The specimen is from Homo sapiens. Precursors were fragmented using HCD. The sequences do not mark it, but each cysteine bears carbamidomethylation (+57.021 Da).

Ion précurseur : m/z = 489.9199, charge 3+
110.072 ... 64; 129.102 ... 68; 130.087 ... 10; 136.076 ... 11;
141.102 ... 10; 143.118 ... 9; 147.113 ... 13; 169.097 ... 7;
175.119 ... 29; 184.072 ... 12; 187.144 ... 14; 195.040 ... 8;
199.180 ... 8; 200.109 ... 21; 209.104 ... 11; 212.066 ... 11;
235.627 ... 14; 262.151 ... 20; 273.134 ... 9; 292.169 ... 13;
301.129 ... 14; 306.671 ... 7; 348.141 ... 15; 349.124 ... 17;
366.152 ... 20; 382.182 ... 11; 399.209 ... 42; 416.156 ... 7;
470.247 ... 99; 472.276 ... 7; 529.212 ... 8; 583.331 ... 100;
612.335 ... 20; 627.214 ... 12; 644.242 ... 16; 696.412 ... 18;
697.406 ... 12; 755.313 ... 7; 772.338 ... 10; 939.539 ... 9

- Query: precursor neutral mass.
  1466.738 Da, calculated as (m/z − 1.00728) × 3.

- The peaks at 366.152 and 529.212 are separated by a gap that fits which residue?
  Taking the difference yields 163.060, in agreement with tyrosine (Y), residue mass 163.063.

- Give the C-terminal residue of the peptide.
  R = arginine.

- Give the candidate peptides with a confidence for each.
  1. NNHYDKILAHSR (prob. 0.99)

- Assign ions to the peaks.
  {"110.07": "imm(H)", "136.08": "imm(Y)", "175.12": "y1", "200.11": "y3++", "209.10": "int. AH", "212.07": "b2-NH3", "235.63": "y4++", "262.15": "y2", "273.13": "int. HY-CO", "292.17": "y5++", "301.13": "int. HY", "348.14": "b3-H2O", "349.12": "b3-NH3", "366.15": "b3", "382.18": "y3-NH3", "399.21": "y3", "416.16": "int. HYD", "470.25": "y4", "529.21": "b4", "583.33": "y5", "627.21": "b5-NH3", "644.24": "b5", "696.41": "y6", "755.31": "b6-NH3", "772.34": "b6", "939.54": "y8"}

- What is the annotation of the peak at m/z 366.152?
  You are looking at b3 at m/z 366.152, which corresponds to the first 3 residues (NNH), charge 1+.